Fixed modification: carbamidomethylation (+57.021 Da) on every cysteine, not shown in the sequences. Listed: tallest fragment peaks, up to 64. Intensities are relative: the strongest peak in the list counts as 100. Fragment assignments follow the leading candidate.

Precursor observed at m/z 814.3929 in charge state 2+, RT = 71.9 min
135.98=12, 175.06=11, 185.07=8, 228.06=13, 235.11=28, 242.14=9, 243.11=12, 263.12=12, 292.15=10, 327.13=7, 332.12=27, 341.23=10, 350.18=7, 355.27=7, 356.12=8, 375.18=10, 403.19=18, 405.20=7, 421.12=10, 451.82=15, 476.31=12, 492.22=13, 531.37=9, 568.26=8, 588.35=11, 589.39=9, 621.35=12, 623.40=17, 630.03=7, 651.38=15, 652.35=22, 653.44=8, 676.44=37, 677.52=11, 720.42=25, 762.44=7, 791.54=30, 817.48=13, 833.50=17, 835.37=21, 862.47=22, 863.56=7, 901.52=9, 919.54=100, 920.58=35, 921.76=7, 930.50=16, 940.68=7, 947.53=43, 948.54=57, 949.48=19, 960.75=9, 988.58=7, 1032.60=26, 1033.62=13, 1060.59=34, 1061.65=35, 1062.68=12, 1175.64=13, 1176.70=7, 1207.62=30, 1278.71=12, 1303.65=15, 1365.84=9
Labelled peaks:
* 185.07 = y1 +R(+10)
* 492.22 = y3 +FC
* 621.35 = y4 +E
* 720.42 = y5 +V
* 833.50 = y6 +L
* 947.53 = y7 +N
* 1060.59 = y8 +I
* 1207.62 = y9 +F
* 1278.71 = y10 +A
* 1365.84 = y11 +S
* 263.12 = b2 +DF
* 350.18 = b3 +S
* 421.12 = b4 +A
* 568.26 = b5 +F
* 327.13 = y2-H2O
* 930.50 = y7-NH3
* 332.12 = b3-H2O
* 403.19 = b4-H2O
* 235.11 = a2
Ranked matches:
- DFSAFINLVEFCR(+10): very strong
PTMs: a heavy SILAC label on R13; Chemical formula: C68[13C]6H108N14[15N]4O21S; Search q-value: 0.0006; Observed mass: 1626.771 Da; Residues the ladder does not order: D1-F2, F11-C12

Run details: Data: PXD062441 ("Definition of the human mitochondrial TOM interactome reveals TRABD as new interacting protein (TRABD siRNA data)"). Organism: Homo sapiens. The study maps the human mitochondrial TOM complex interactome and identifies TRABD as a new interactor. In this dataset, HEK293 cells were treated with TRABD siRNA or non-targeting siRNA, SILAC labelled, and lysates were mixed to measure the effect of TRABD knockdown on the cellular proteome, in four biological replicates with a label switch. Sample details: strain: HEK293 Flp-In T-REx; material: whole cell lysate; medium: SILAC DMEM high glucose with 10% dialyzed FBS; time: 72 h after siRNA transfection; silac mix: TRABD siRNA versus non-targeting siRNA. Proteolytic enzyme: trypsin. For these measurements the instrument was Orbitrap Ascend and fragmentation was done by HCD. MS2 resolution: low (0.5 m/z tolerance).